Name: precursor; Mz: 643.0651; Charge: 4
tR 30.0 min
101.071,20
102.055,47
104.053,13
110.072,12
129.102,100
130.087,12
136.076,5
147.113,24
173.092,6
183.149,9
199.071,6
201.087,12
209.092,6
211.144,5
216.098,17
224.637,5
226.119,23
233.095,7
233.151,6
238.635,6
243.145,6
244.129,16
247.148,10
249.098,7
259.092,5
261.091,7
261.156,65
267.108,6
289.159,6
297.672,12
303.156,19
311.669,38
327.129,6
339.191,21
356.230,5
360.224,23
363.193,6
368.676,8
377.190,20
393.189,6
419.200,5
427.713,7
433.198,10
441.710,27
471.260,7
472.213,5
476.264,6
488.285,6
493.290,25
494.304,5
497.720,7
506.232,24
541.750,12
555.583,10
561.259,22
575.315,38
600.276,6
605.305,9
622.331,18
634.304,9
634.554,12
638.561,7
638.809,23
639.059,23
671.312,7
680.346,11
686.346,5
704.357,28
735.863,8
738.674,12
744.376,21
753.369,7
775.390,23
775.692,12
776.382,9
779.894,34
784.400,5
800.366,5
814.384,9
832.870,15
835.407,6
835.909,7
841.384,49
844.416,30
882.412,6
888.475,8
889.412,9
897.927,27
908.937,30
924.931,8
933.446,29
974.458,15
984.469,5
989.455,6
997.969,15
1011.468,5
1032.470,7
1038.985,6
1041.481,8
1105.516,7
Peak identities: 101.071 imm Q, 102.055 imm E, 104.053 imm M, 110.072 imm H, 129.102 y1-H2O, 130.087 y1-NH3, 147.113 y1, 173.092 EA-CO internal, 201.087 EA internal, 211.144 b2-NH3, 216.098 SQ internal, 233.095 EM-CO internal, 238.635 b4-NH3^2+, 243.145 y2-H2O, 244.129 y2-NH3, 247.148 b4^2+, 249.098 HE-H2O internal, 259.092 EE internal, 261.091 EM internal, 261.156 y2, 267.108 HE internal, 303.156 b5-NH3^2+, 311.669 b5^2+, 356.230 b3, 360.224 y3, 368.676 b6-NH3^2+, 377.190 b6^2+, 433.198 b7-NH3^2+, 441.710 b7^2+, 471.260 y4-NH3, 472.213 ERAD internal, 476.264 b4-NH3, 488.285 y4, 493.290 b4, 497.720 b8-NH3^2+, 506.232 b8^2+, 541.750 b9^2+, 561.259 b14^3+, 575.315 y5, 605.305 b5-NH3, 622.331 b5, 638.561 p-H2O^4+, 638.809 p-NH3^4+, 639.059 p-NH3^4+ iso1, 680.346 y12^2+, 686.346 y6-H2O, 704.357 y6, 735.863 y13-NH3^2+, 738.674 y19^3+, 744.376 y13^2+, 753.369 b6, 775.390 y7, 779.894 y14^2+, 814.384 y21^3+, 832.870 b14-NH3^2+, 835.407 y15-H2O^2+, 835.909 y15-NH3^2+, 841.384 b14^2+, 844.416 y15^2+, 882.412 b7, 888.475 y8, 889.412 b15-NH3^2+, 897.927 b15^2+, 908.937 y16^2+, 924.931 b16-NH3^2+, 933.446 b16^2+, 974.458 y17^2+, 989.455 b17-NH3^2+, 997.969 b17^2+, 1032.470 b18-H2O^2+, 1038.985 y18^2+, 1041.481 b18^2+, 1105.516 b19^2+
Ranking:
#1 KVQHEMEEAQERADIAESQVNK (confident)
Mods: none; Molecular formula: C105H173N33O40S; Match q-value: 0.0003; Observed mass: 2568.231 Da; Stretches of unproven order: V2-Q3, E11-D14

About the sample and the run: The sample analysed here came from Siniperca chuatsi. Protease: none. Tandem mass spectra were obtained on Q Exactive HF by means of HCD fragmentation.